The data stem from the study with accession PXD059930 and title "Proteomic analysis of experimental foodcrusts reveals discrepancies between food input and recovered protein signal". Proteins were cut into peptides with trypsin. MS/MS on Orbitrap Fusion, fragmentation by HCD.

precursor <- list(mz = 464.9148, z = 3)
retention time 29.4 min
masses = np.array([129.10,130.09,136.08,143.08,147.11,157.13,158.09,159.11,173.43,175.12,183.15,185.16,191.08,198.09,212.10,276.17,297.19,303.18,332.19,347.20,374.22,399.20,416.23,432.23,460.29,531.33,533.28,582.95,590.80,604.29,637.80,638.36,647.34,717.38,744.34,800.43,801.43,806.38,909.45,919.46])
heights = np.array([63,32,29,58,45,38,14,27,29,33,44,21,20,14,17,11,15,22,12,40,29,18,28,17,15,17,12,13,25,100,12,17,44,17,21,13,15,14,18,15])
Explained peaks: 129.10 = y1-H2O, 147.11 = y1, 647.34 = y12 2+, 130.09 = y1-NH3, 590.80 = y11 2+, 185.16 = a2, 909.45 = y9, 432.23 = y4, 638.36 = b6, 533.28 = y10 2+
Ranked matches:
1. VLDRPGPPEGPMK: 99%
Error: -0.4 ppm
Bonds covered: 7 of 12
Neutral mass: 1391.723 Da